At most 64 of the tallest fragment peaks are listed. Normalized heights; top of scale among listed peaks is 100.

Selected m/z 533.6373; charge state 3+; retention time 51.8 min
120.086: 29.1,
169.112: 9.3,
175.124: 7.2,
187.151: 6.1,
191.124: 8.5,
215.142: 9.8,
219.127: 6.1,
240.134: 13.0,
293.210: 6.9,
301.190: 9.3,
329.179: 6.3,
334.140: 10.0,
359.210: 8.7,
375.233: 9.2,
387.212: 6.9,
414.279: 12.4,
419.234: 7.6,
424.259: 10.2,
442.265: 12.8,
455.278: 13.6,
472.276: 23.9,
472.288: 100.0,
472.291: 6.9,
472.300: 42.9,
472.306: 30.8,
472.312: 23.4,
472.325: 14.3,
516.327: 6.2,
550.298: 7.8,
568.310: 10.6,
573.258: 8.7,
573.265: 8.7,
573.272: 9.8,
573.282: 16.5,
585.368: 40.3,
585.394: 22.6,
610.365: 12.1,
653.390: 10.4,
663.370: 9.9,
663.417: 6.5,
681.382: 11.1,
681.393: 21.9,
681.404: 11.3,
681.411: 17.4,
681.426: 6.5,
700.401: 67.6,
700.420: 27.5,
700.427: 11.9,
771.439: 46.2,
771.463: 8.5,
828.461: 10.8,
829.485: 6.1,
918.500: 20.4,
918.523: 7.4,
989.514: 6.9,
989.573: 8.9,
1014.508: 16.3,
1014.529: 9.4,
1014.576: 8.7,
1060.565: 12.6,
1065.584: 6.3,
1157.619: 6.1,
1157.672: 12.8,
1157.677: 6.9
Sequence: LTGGIPAAFADLPSLR
Confidence: 0.99
Other possibilities: none
Modifications: none; Formula: C73H119N19O21; Monoisotopic mass: 1597.8828 Da; Precursor error: +4.5 ppm; Matched intensity: 48%; Cleavages seen: 12 of 15; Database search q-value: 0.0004
Fragment assignments: 175.124 y1; 187.151 a2; 215.142 b2; 240.134 internal PAA; 301.190 a4; 329.179 b4; 334.140 internal FAD; 375.233 y3; 424.259 b5-H2O; 442.265 b5; 472.288 y4; 573.265 internal PAAFAD; 585.368 y5; 610.365 b7; 653.390 a8; 663.370 b8-H2O; 681.393 b8; 700.401 y6; 771.439 y7; 828.461 b9; 918.500 y8; 989.514 y9; 1014.529 b11; 1060.565 y10; 1157.619 y11

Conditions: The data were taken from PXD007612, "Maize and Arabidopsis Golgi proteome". The study's record names Arabidopsis thaliana and Zea mays. Sucrose-gradient flotation centrifugation of membranes, optional free-flow electrophoresis fractionation, acetone precipitation, overnight trypsin digestion; nanoLC on C18 ChromXP trap and analytical columns (120 min) coupled to a TripleTOF 5600 plus. The proteins were cleaved with trypsin. Run on TripleTOF 5600.